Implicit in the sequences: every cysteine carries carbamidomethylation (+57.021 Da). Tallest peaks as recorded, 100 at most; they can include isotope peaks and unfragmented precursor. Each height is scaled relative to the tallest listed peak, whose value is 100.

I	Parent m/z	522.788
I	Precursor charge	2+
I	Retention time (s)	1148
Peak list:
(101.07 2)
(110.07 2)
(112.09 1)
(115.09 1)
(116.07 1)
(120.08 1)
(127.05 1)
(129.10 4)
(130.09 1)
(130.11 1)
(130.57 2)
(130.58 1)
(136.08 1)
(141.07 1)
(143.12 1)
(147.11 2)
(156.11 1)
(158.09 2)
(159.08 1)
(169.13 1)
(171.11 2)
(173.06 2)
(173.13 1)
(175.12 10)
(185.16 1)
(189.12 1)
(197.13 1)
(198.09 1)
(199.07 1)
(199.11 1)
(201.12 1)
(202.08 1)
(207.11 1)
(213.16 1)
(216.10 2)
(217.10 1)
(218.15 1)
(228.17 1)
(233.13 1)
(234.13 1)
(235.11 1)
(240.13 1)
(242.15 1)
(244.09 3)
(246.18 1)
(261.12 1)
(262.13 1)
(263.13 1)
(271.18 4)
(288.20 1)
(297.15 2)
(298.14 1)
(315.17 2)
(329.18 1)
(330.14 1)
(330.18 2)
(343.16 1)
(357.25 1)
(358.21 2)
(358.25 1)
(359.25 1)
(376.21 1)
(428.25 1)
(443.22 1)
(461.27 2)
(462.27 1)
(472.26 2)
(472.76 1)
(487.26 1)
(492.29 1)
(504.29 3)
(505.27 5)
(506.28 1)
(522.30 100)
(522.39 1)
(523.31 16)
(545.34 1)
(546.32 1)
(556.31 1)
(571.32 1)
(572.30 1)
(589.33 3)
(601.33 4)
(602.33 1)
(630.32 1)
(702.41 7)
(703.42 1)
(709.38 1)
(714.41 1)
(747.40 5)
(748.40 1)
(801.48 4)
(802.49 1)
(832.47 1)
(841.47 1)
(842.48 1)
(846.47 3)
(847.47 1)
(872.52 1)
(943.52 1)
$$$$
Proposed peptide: GN[Deamidated]AVLQSQVK [0.98]
Calculated monoisotopic mass: 1043.5611 Da
Explained intensity: 17%
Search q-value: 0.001
Species: Homo sapiens
Measured neutral mass: 1043.561 Da
Order not fixed by the main ion series: G1-N2, S7-Q8
Explained peaks: 101.07 -> imm Q; 129.10 -> y1-H2O; 130.09 -> y1-NH3; 130.11 -> y1-H2O 13C; 147.11 -> y1; 173.06 -> b2; 216.10 -> a3; 228.17 -> y2-H2O; 244.09 -> b3; 246.18 -> y2; 315.17 -> a4; 329.18 -> LQS internal; 343.16 -> b4; 428.25 -> y8-NH3++; 443.22 -> QSQV internal; 461.27 -> y4; 462.27 -> y4 13C; 571.32 -> y5-H2O; 572.30 -> y5-NH3; 589.33 -> y5; 702.41 -> y6; 703.42 -> y6 13C; 801.48 -> y7; 802.49 -> y7 13C; 872.52 -> y8

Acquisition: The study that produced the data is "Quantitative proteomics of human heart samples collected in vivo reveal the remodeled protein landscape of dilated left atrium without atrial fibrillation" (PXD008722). Sample organism: Homo sapiens. The protease here was trypsin. Fragment spectra were generated by HCD and measured on Q Exactive.